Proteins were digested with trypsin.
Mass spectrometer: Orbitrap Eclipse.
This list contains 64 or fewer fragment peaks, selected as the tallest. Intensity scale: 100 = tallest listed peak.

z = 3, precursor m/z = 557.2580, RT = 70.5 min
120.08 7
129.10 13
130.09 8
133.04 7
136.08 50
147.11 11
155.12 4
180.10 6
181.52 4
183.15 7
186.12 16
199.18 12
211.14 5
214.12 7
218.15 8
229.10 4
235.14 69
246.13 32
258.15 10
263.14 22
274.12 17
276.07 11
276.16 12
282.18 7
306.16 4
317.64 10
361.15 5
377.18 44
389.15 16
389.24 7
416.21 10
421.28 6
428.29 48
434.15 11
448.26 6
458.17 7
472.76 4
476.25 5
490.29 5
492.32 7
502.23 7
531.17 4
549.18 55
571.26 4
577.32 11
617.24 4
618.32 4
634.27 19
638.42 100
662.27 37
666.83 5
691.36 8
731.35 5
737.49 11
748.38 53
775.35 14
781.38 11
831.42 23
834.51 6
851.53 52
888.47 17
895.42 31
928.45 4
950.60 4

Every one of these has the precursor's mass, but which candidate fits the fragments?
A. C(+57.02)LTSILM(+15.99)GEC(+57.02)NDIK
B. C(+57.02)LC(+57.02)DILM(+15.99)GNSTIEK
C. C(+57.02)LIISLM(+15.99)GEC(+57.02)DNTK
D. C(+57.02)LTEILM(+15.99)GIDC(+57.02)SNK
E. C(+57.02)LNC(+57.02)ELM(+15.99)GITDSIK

Option: B; peptide: C(+57.02)LC(+57.02)DILM(+15.99)GNSTIEK.

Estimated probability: 99%
Peak identities: 549.18 b4+ | 748.38 y7+ | 662.27 b5+ | 246.13 a2+ | 895.42 y8+ | 831.42 y8-CH4SO+ | 634.27 a5+ | 274.12 b2+ | 389.15 int. LC(+57.02)D | 775.35 b6+ | 129.10 y1-H2O+ | 276.16 y2+ | 434.15 b3+ | 577.32 y5+ | 147.11 y1+ | 416.21 int. NSTI | 258.15 y2-H2O+ | 130.09 y1-NH3+ | 691.36 y6+ | 502.23 int. LC(+57.02)DI | 133.04 a1+ | 389.24 y3+ | 490.29 y4+ | 731.35 y7-NH3+ | 531.17 b4-H2O+